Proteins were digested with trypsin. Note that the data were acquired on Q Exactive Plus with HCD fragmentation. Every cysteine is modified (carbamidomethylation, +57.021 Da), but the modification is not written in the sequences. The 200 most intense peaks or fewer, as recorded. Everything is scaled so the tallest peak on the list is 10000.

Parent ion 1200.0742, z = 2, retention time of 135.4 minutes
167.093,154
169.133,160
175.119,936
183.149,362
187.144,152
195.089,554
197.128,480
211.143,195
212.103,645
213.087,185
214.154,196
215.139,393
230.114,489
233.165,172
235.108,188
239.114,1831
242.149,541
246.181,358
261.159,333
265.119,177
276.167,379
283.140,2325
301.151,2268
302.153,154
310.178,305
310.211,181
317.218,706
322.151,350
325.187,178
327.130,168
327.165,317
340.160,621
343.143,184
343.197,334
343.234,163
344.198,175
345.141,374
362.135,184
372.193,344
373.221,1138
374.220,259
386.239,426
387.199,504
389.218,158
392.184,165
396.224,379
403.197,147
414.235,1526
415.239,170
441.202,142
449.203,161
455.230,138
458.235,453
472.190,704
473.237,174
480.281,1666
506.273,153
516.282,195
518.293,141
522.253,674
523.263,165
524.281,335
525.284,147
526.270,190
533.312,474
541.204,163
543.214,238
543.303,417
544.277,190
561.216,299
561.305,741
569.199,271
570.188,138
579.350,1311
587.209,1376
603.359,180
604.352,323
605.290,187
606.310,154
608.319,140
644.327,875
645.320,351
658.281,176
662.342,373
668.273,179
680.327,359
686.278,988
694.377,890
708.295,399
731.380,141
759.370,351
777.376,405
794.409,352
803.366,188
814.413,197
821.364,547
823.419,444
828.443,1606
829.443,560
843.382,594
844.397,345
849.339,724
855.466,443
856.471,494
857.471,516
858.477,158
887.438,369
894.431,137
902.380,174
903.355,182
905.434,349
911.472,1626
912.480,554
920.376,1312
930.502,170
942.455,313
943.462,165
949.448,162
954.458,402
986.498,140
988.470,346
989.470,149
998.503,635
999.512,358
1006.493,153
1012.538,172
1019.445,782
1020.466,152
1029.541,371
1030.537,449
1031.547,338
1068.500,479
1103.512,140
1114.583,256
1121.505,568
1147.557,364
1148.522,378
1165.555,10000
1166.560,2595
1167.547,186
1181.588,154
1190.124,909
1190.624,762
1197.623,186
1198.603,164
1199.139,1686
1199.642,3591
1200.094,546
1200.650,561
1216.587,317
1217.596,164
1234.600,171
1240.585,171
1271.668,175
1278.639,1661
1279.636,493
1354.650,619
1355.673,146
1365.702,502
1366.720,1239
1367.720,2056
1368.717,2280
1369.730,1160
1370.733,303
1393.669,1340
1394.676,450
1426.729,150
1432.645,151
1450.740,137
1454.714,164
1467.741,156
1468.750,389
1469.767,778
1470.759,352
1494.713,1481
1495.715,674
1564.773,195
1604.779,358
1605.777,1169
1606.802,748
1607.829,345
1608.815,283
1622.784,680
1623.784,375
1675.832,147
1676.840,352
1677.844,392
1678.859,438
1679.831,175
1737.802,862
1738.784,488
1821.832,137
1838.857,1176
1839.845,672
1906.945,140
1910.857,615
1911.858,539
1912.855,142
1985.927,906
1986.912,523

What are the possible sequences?
ATQLFTN[+0.9840]QTDIPNMEDVYAVK (99%)

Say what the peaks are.
183.15 is internal IP-CO | 211.14 is internal IP | 212.10 is internal PN | 214.15 is internal QL-CO | 230.11 is internal TQ | 233.17 is internal LF-CO | 235.11 is internal YA | 242.15 is internal QL | 246.18 is y_2+ | 261.16 is internal LF | 283.14 is b_3-H2O+ | 301.15 is b_3+ | 302.15 is b_3+ 13C | 317.22 is y_3+ | 325.19 is internal IPN | 327.13 is internal TN[+0.9840]Q-H2O | 343.14 is internal PNM | 343.20 is internal TQL | 344.20 is internal TQL 13C | 345.14 is internal TN[+0.9840]Q | 386.24 is a_4+ | 389.22 is internal QLF | 396.22 is b_4-H2O+ | 414.24 is b_4+ | 415.24 is b_4+ 13C | 449.20 is internal DVYA | 480.28 is y_4+ | 533.31 is a_5+ | 544.28 is b_5-NH3+ | 561.31 is b_5+ | 579.35 is y_5+ | 587.21 is internal PNMED | 645.32 is b_6-NH3+ | 686.28 is internal PNMEDV | 694.38 is y_6+ | 759.37 is b_7-H2O+ | 777.38 is b_7+ | 823.42 is y_7+ | 905.43 is b_8+ | 954.46 is y_8+ | 988.47 is b_9-H2O+ | 989.47 is b_9-H2O+ 13C | 1006.49 is b_9+ | 1068.50 is y_9+ | 1121.51 is b_10+ | 1148.52 is y_10-NH3+ | 1165.56 is y_10+ | 1166.56 is y_10+ 13C | 1216.59 is b_11-H2O+ | 1217.60 is b_11-H2O+ 13C | 1234.60 is b_11+ | 1278.64 is y_11+ | 1279.64 is y_11+ 13C | 1393.67 is y_12+ | 1394.68 is y_12+ 13C | 1494.71 is y_13+ | 1495.72 is y_13+ 13C | 1622.78 is y_14+ | 1623.78 is y_14+ 13C | 1737.80 is y_15+ | 1821.83 is y_16-NH3+ | 1838.86 is y_16+ | 1985.93 is y_17+

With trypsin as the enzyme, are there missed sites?
Missed cleavages: none.

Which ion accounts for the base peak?
You are looking at y_10+ at m/z 1165.555, which corresponds to the last 10 residues (PNMEDVYAVK), charge 1+.